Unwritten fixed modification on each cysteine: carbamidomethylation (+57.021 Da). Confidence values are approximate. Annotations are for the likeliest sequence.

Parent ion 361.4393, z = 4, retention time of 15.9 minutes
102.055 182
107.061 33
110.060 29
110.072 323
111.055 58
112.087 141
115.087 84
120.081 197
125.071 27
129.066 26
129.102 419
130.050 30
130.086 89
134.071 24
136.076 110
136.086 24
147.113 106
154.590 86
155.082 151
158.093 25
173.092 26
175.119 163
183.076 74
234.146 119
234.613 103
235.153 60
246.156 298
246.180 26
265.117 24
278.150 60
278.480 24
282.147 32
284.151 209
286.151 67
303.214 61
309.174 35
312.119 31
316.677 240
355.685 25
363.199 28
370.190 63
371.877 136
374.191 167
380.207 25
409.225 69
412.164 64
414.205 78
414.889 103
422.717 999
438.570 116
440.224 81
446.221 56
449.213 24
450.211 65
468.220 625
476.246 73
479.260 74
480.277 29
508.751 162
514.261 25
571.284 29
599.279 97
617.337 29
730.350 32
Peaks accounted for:
m/z 175.119: y1
m/z 246.156: y2
m/z 476.246: y4
m/z 316.677: y5++
m/z 374.191: y6++
m/z 422.717: y7++
m/z 282.147: y7+++
m/z 479.260: y8++
m/z 371.877: y9+++
m/z 414.889: y10+++
m/z 438.570: y11+++
m/z 158.093: y1-NH3
m/z 730.350: y6-NH3
m/z 414.205: y7-NH3++
m/z 183.076: b2-H2O
m/z 312.119: b3-H2O
m/z 468.220: b4-H2O
m/z 234.613: b4-H2O++
m/z 102.055: a1
m/z 173.092: a2
m/z 286.151: int ER
m/z 599.279: int PDRTE
m/z 112.087: immonium R-NH3
Interpretation: EAERLPDRTEAR
Chance of being right: 0.99
Molecular formula: C58H99N21O22
Calculated monoisotopic mass: 1441.7274 Da
Share of listed intensity explained: 55%
Neutral mass: 1441.728 Da
Order taken from the database: T9-E10

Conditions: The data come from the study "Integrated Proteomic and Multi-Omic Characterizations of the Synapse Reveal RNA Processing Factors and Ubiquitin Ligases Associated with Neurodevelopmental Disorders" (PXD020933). Species in the dataset: Homo sapiens and Mus musculus. Recorded for this sample: strain: hiPSC-derived induced neurons; material: induced neurons; time: 3 weeks; extract: postsynaptic density fraction. Digestion of the proteins employed trypsin. Precursors were fragmented using HCD; instrument: Q Exactive.